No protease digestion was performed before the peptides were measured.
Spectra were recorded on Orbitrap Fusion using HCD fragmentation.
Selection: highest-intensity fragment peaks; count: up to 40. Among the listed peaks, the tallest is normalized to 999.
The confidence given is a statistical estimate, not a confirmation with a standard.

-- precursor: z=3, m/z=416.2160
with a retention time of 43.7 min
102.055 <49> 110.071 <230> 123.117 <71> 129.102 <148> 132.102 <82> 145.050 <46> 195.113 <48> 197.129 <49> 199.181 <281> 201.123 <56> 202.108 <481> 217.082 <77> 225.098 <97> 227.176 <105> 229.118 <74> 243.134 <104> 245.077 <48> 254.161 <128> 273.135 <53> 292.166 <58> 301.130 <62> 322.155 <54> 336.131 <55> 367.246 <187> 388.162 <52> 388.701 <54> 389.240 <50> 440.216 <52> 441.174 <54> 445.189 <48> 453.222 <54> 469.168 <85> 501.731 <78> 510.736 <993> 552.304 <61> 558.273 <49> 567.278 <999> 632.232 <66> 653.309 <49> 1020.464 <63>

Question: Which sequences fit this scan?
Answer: ILDESHYKEL
Reliability: 99%

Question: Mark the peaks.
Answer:
132.102	y1
389.240	y3
552.304	y4
388.701	y6^2+
453.222	y7^2+
1020.464	y8
510.736	y8^2+
567.278	y9^2+
227.176	b2
558.273	b5
243.134	y2-H2O
501.731	y8-H2O^2+
199.181	a2
201.123	int LD-CO
217.082	int ES
225.098	int SH
229.118	int LD
245.077	int DE
273.135	int HY-CO
292.166	int YK
301.130	int HY
388.162	int SHY
469.168	int DESH
102.055	imm E
110.071	imm H

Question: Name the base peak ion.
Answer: The m/z 567.278 peak is y9^2+, meaning the last 9 residues (LDESHYKEL), charge 2+.

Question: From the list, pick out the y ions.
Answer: y1, y3, y4, y6, y7, y8 and y9.

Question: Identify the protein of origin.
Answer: General transcription factor IIH subunit 2-like protein (GTF2H2C, Q6P1K8), residues 222 to 231; number of other genes with the same peptide: 1.

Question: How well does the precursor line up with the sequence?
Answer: Calculated m/z: 416.2153; error: +1.6 ppm.